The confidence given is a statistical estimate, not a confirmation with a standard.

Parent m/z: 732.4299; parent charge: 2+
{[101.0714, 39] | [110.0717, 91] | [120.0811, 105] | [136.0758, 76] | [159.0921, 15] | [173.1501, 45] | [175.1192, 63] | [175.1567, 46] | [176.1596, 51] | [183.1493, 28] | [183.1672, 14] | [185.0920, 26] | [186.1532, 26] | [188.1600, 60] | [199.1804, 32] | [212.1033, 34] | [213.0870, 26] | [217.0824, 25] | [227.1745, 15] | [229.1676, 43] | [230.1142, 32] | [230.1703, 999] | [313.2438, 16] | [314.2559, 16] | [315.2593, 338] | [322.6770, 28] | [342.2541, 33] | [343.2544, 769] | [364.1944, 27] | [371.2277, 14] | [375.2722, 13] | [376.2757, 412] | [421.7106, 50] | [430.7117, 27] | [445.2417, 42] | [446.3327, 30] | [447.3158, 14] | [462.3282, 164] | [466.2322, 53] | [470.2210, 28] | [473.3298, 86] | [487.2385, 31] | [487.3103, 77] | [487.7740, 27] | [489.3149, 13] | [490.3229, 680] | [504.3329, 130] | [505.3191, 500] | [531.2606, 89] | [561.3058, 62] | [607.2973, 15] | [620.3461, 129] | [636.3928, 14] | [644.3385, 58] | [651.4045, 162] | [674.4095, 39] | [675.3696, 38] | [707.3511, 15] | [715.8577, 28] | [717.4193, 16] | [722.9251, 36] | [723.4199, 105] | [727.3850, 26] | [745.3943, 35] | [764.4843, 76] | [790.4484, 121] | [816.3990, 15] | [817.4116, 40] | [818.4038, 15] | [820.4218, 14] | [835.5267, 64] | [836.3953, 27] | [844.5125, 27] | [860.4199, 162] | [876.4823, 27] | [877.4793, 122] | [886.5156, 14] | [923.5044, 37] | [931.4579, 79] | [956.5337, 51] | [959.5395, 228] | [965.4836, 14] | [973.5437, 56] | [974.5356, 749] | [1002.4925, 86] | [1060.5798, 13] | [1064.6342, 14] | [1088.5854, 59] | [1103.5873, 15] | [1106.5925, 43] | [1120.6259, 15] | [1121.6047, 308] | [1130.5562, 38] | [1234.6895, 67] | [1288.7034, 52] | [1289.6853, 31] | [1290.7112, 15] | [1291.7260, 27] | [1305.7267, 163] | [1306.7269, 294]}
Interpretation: (tmt)-LFPSGLDQ(deam)K(tmt)
Certainty: high
Other contenders: none
Modifications: a TMT 6/10/11-plex tag on the N-terminus, deamidation on Q8 and a TMT 6/10/11-plex tag on K9
Formula: C62[13C]8H112N12[15N]2O19
Mass error: +1.0 ppm
Intensity explained: 64%
Bonds covered: 7 of 8
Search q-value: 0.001
Organism: Mus musculus
Order taken from the database: G5-L6
What each peak is: imm(F) 120.0811 | internal-PS 185.0920 | tag ion 230.1703 | a1 315.2593 | b1 343.2544 | y1 376.2757 | a2 462.3282 | internal-PSGLD 470.2210 | y2-18 487.3103 | y7^2+ 487.7740 | b2 490.3229 | y2 505.3191 | y8^2+ 561.3058 | y3 620.3461 | b4 674.4095 | parent-18^2+ 723.4199 | y5 790.4484 | b6 844.5125 | y6 877.4793 | y7-18 956.5337 | b7 959.5395 | y7 974.5356 | b8 1088.5854 | y8-18 1103.5873 | y8 1121.6047

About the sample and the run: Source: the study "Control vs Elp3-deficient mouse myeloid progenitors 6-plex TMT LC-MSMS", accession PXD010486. Derived from Mus musculus. Recorded for this sample: material: bone marrow myeloid progenitor cells (Lineage- Sca1- Kit+); genotypes mixed: control (Elp3 floxed) and Elp3-deficient (Elp3 floxed vav-iCre), 3 each. The proteins were cleaved with trypsin. The instrument was Q Exactive.